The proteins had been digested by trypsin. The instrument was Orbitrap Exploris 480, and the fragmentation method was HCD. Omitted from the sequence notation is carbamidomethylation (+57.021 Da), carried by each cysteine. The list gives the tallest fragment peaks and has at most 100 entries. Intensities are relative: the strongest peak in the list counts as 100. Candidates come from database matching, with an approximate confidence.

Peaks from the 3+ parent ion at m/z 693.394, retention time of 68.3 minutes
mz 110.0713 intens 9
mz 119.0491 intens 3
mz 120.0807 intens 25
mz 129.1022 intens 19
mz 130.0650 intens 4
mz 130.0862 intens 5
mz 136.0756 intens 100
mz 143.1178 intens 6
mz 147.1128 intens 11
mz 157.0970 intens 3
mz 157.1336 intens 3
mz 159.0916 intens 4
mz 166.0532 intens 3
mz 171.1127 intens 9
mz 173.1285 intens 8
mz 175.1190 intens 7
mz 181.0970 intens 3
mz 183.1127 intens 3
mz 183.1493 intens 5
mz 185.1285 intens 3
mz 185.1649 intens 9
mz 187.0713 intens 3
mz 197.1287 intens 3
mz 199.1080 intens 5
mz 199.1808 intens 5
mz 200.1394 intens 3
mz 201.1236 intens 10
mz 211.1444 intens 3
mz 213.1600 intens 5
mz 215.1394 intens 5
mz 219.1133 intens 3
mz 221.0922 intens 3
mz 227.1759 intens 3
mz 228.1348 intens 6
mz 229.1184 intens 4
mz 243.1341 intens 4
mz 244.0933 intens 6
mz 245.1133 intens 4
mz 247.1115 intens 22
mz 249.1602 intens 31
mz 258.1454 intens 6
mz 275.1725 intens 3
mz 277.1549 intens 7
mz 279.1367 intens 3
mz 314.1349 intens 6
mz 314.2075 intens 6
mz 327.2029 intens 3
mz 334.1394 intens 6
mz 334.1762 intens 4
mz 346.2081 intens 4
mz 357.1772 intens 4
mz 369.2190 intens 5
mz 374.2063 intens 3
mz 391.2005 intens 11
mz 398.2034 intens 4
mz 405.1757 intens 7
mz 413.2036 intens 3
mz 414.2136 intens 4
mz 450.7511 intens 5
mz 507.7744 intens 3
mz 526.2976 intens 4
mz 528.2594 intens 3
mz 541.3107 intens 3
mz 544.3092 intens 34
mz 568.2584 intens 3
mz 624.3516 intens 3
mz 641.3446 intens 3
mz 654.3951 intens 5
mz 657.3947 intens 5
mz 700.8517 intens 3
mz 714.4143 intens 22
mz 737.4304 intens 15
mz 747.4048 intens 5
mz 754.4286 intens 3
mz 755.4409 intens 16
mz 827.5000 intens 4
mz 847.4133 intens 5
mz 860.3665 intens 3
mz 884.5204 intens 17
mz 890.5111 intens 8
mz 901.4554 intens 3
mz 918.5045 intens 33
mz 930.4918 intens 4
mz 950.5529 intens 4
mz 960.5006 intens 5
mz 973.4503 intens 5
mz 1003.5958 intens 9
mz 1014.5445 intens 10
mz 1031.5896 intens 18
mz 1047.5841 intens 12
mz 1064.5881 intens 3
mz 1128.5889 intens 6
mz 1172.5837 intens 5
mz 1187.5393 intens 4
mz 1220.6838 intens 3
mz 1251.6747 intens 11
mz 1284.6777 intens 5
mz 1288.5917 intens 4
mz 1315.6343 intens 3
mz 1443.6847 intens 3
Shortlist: {"RVEVGLTYIYGIGLPTAQK": "firm"}
Modified residues: none; Monoisotopic mass: 2077.1572 Da; Intensity explained: 67%; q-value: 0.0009; Measured neutral mass: 2077.160 Da
Peak annotations:
- 120.0807: b2-17^2
- 129.1022: y1-18
- 130.0862: y1-17
- 136.0756: immonium Y
- 143.1178: int GL-28
- 147.1128: y1
- 157.0970: int VG
- 171.1127: int GL
- 181.0970: int PT-18
- 183.1493: int LP-28
- 197.1287: int LT-18
- 199.1080: int PT
- 201.1236: int VE-28
- 211.1444: int LP
- 215.1394: int LT
- 221.0922: int YG
- 228.1348: int GIG
- 229.1184: int VE
- 249.1602: int YI-28
- 258.1454: y2-17
- 275.1725: y2
- 277.1549: int YI
- 334.1762: int IYG
- 346.2081: y3
- 369.2190: b7-18^2
- 391.2005: int YGIG
- 398.2034: int PTAQ
- 450.7511: b8-18^2
- 526.2976: y5-18
- 541.3107: b5
- 544.3092: y5
- 654.3951: b6
- 657.3947: y6
- 714.4143: y7
- 737.4304: b7-18
- 755.4409: b7
- 827.5000: y8
- 884.5204: y9
- 890.5111: a8
- 918.5045: b8
- 1003.5958: a9
- 1031.5896: b9
- 1047.5841: y10
- 1251.6747: b11